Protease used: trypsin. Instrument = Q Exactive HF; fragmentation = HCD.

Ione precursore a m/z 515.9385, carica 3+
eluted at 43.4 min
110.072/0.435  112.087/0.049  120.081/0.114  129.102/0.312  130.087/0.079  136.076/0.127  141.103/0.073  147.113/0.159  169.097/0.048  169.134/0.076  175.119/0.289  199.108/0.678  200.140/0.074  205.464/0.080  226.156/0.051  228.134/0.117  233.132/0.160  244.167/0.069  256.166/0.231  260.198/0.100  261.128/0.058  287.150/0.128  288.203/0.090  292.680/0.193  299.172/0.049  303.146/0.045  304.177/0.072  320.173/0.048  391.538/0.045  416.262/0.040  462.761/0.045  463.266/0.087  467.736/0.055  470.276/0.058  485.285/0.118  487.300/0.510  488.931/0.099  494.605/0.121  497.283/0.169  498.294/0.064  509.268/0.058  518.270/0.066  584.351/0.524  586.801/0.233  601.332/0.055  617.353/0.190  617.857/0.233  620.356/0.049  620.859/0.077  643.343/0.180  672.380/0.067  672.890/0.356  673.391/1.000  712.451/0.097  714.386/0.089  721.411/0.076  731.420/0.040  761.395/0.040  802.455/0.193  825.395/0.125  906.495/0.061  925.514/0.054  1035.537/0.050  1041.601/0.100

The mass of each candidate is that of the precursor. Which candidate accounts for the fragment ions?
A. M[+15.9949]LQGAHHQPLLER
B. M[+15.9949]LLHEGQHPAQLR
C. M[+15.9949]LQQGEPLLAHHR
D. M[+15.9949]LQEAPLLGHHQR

B, peptide M[+15.9949]LLHEGQHPAQLR.

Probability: 99%
Ion assignments:
| m/z | ion |
|---|---|
| 175.12 | y1 |
| 288.20 | y2 |
| 416.26 | y3 |
| 487.30 | y4 |
| 584.35 | y5 |
| 292.68 | y5(2+) |
| 721.41 | y6 |
| 906.50 | y8 |
| 1035.54 | y9 |
| 518.27 | y9(2+) |
| 586.80 | y10(2+) |
| 391.54 | y10(3+) |
| 643.34 | y11(2+) |
| 261.13 | b2 |
| 825.40 | b7 |
| 470.28 | y4-NH3 |
| 509.27 | y9-H2O(2+) |
| 761.40 | b7-CH4SO |
| 233.13 | a2 |
| 494.61 | precursor-CH4SO(3+) |
| 110.07 | Imm-H |
| 112.09 | Imm-R-NH3 |